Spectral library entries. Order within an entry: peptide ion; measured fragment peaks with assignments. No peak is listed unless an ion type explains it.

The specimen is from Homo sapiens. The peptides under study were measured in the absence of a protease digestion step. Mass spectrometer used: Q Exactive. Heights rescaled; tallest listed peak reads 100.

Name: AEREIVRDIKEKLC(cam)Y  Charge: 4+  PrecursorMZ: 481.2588
Peak: 102.055 / 3 (E immonium)
Peak: 133.043 / 2 (C(cam) immonium)
Peak: 136.075 / 24 (Y immonium)
Peak: 173.091 / 2 (a2)
Peak: 182.080 / 8 (y1)
Peak: 242.185 / 2 (internal IK)
Peak: 274.121 / 1 (internal LC(cam))
Peak: 342.111 / 3 (y2)
Peak: 371.228 / 3 (internal IKE)
Peak: 385.218 / 2 (internal RDI)
Peak: 427.743 / 2 (b7++)
Peak: 476.253 / 1 (b8-H2O++)
Peak: 476.749 / 2 (prec-H2O++++)
Peak: 541.805 / 2 (b9++)
Peak: 571.319 / 1 (a5)
Peak: 583.283 / 2 (y4)
Peak: 599.318 / 1 (b5)
Peak: 694.323 / 1 (y5-H2O)
Peak: 712.330 / 10 (y5)
Peak: 734.421 / 2 (b12++)
Peak: 823.399 / 2 (y6-NH3)
Peak: 840.425 / 9 (y6)
Peak: 953.510 / 22 (y7)
Peak: 961.512 / 52 (prec++)
Peak: 969.505 / 100 (b8)
Peak: 1210.684 / 8 (b10)
Peak: 1321.704 / 2 (b11-H2O)
Peak: 1339.717 / 4 (b11)
Peak: 1562.896 / 13 (b13-H2O)
Peak: 1580.910 / 7 (b13)
Peak: 1712.952 / 5 (a14)
Peak: 1722.915 / 4 (b14-H2O)
Peak: 1740.937 / 27 (b14)
Peak: 1850.973 / 3 (y14)
How sure: almost certain